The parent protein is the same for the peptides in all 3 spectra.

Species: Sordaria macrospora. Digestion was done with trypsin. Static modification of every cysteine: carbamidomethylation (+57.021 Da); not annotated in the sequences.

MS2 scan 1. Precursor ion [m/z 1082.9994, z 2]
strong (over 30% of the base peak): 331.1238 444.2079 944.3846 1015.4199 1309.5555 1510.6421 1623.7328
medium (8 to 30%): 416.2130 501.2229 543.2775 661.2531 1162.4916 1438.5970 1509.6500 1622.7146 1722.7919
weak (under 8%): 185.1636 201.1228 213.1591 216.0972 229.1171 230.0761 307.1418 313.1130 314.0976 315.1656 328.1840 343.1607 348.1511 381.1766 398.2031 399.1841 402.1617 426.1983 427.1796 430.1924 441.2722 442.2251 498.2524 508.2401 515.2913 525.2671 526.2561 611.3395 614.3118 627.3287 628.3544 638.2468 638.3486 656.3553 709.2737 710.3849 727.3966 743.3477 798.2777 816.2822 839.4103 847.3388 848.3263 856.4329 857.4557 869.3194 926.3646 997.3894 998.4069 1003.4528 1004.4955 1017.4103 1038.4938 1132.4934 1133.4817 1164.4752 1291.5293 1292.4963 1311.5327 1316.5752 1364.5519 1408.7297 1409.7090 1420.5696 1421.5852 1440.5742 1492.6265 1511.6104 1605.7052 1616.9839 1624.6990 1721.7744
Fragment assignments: 944.3846 -> y7 | 331.1238 -> b3 | 1015.4199 -> y8 | 444.2079 -> b4 | 1309.5555 -> y10 | 1162.4916 -> y9 | 1438.5970 -> y11 | 661.2531 -> y5 | 543.2775 -> b5 | 416.2130 -> a4 | 501.2229 -> y4 | 1622.7146 -> y13 | 216.0972 -> b2 | 343.1607 -> internal NDI | 307.1418 -> y2 | 1421.5852 -> y11-NH3 | 525.2671 -> b5-H2O | 328.1840 -> internal DIV | 638.2468 -> internal PWCGH | 847.3388 -> y6 | 798.2777 -> internal PWCGHC | 442.2251 -> internal NDIV | 427.1796 -> b4-NH3 | 656.3553 -> b6 | 314.0976 -> b3-NH3 | 213.1591 -> internal IV | 638.3486 -> b6-H2O | 426.1983 -> b4-H2O | 313.1130 -> b3-H2O | 727.3966 -> b7 | 201.1228 -> internal DI-CO | 856.4329 -> b8 | 229.1171 -> internal DI | 230.0761 -> internal ND | 185.1636 -> internal IV-CO | 839.4103 -> b8-NH3 | 1605.7052 -> y13-NH3 | 441.2722 -> internal DIVL
Likeliest peptide: TNDIVLAEFFAPWCGHCK [0.90]; alternatively TNDIVLAEFFAPWCHGCK [0.10]

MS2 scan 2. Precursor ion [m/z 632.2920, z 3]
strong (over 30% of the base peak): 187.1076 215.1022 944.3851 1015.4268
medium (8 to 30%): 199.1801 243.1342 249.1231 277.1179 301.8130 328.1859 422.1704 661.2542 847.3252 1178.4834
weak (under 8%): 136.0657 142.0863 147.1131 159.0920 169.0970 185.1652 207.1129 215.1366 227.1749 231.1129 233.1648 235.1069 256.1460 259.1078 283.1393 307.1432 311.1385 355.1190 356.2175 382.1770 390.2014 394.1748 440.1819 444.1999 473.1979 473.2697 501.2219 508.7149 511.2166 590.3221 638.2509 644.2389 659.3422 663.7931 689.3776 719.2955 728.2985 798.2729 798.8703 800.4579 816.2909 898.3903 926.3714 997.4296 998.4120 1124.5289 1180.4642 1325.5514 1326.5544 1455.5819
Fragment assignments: 944.3851 -> y7 | 187.1076 -> a2 | 215.1022 -> b2 | 1015.4268 -> y8 | 199.1801 -> internal LI-CO | 328.1859 -> b3 | 661.2542 -> y5 | 277.1179 -> internal EF | 243.1342 -> internal IE | 847.3252 -> y6 | 1178.4834 -> y9 | 249.1231 -> internal EF-CO | 422.1704 -> internal EFY-H2O | 227.1749 -> internal LI | 311.1385 -> internal FY | 440.1819 -> internal EFY | 501.2219 -> y4 | 307.1432 -> y2 | 1326.5544 -> y10 13C | 638.2509 -> internal PWCGH | 390.2014 -> internal IEF | 356.2175 -> internal LIE | 215.1366 -> internal IE-CO | 1325.5514 -> y10 | 382.1770 -> internal FYA | 169.0970 -> internal AP | 444.1999 -> y3 | 259.1078 -> internal EF-H2O | 147.1131 -> y1 | 207.1129 -> internal YA-CO | 511.2166 -> internal EFYA | 235.1069 -> internal YA | 719.2955 -> y11-NH3^2 | 355.1190 -> internal CGH | 159.0920 -> imm(W)
Likeliest peptide: DVLIEFYAPWCGHCK [0.99]

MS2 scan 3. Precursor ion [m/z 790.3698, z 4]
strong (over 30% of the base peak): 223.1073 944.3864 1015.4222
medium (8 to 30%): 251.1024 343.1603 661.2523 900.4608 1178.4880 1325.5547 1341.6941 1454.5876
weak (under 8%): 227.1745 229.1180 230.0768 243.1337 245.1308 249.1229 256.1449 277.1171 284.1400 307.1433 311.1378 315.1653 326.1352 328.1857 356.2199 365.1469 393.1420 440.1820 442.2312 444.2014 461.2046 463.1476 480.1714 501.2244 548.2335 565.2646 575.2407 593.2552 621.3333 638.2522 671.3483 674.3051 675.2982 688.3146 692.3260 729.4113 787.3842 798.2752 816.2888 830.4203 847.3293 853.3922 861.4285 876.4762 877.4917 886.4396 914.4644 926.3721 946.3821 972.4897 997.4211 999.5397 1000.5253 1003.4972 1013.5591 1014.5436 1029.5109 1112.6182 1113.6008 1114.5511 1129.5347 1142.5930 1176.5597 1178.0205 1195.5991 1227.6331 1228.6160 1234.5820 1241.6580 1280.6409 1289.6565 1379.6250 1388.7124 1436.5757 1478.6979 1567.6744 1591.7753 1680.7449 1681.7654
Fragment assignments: 944.3864 -> y7 | 223.1073 -> a2 | 1015.4222 -> y8 | 1178.4880 -> y9 | 1325.5547 -> y10 | 1454.5876 -> y11 | 251.1024 -> b2 | 661.2523 -> y5 | 343.1603 -> internal NDI | 847.3293 -> y6 | 480.1714 -> b4 | 230.0768 -> internal ND | 1567.6744 -> y12 | 565.2646 -> a5 | 501.2244 -> y4 | 307.1433 -> y2 | 638.2522 -> internal PWCGH | 442.2312 -> internal NDIV | 243.1337 -> internal IE | 798.2752 -> internal PWCGHC | 311.1378 -> internal FY | 593.2552 -> b5 | 328.1857 -> internal DIV | 229.1180 -> internal DI | 444.2014 -> y3 | 575.2407 -> b5-H2O | 284.1400 -> internal PW | 277.1171 -> internal EF | 393.1420 -> internal YND | 1379.6250 -> b12 | 365.1469 -> b3 | 674.3051 -> b6-H2O | 1680.7449 -> y13 | 249.1229 -> internal EF-CO | 1478.6979 -> b13 | 1591.7753 -> b14 | 227.1745 -> internal LI | 463.1476 -> b4-NH3 | 356.2199 -> internal LIE | 440.1820 -> internal EFY | 692.3260 -> b6 | 256.1449 -> internal PW-CO | 1436.5757 -> y11-H2O | 675.2982 -> b6-NH3
Likeliest peptide: SYNDIVLDDTKDVLIEFYAPWCGHCK [0.99]

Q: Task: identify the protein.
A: Protein disulfide-isomerase (SMACR_00384, A0A8S8ZR77).

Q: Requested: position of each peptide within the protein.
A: TNDIVLAEFFAPWCGHCK (37-54), SYNDIVLDDTKDVLIEFYAPWCGHCK (364-389), DVLIEFYAPWCGHCK (375-389).

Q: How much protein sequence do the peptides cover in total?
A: They cover 44 of 505 residues (9%).